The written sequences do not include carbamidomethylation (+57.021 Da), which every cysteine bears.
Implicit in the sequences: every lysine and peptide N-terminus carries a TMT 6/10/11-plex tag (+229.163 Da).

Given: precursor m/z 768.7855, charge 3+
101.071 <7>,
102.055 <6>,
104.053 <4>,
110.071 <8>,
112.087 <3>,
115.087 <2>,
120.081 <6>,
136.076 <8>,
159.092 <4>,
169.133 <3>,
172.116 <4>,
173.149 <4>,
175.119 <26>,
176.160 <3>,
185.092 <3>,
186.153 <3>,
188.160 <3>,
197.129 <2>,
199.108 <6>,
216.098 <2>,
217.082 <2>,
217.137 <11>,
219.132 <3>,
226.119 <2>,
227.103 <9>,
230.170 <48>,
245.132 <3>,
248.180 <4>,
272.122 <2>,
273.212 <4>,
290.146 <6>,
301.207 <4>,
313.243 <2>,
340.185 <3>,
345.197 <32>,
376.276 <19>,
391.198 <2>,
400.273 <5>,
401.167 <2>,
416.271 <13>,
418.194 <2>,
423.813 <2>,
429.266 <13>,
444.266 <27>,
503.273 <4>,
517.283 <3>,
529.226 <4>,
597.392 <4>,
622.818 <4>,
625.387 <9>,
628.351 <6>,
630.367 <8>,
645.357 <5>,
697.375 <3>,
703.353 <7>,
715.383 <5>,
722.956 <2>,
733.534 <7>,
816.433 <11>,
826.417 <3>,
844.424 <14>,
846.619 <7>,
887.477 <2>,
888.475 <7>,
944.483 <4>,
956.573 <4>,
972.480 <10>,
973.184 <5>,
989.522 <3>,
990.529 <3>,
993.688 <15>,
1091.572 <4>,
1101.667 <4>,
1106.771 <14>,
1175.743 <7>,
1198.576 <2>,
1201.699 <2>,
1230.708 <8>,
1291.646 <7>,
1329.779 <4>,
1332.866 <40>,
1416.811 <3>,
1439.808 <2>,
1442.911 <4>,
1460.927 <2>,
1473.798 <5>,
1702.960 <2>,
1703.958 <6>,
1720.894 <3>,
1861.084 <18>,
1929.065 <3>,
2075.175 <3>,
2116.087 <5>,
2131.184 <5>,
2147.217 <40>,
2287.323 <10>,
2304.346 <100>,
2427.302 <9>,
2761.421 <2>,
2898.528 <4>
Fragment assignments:
376.276	y1 +K
733.534	y2 +K
846.619	y3 +L
423.813	y3(2+)
993.688	y4 +F
1106.771	y5 +L
1332.866	y7 +PE
1460.927	y8 +Q
1861.084	y12
345.197	b1 +D
444.266	b2 +V
628.351	b4 +PS
715.383	b5 +S
844.424	b6 +E
972.480	b7 +Q
1198.576	b9 +PE
1929.065	b13
1442.911	y8-18
697.375	b5-18
826.417	b6-18
416.271	a2
816.433	a6
944.483	a7
2304.346	precursor
272.122	int(PSS)
340.185	int(PEL)
401.167	int(PSSE)
529.226	int(PSSEQ)
101.071	imm. Q
102.055	imm. E
120.081	imm. F
230.170	intact tag
Plausible peptides:
1. DVPSSEQPELFLKK (very strong, 99%)
Error: +0.1 ppm
Share of listed intensity explained: 54%
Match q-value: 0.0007
Measured neutral mass: 2303.335 Da
Order not fixed by the main ion series: P3-S4, P8-E9

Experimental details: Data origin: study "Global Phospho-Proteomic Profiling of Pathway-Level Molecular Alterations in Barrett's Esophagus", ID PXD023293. Material from Homo sapiens was analysed. Sample details: material: esophageal biopsy; multiplexed: Barrett's esophagus, paired adjacent normal and non-Barrett's control biopsies. The protein sample was treated with trypsin for digestion. The peptides were measured on Q Exactive HF-X. Processing: isotope clusters collapsed and converted to charge 1; other peaks left as measured.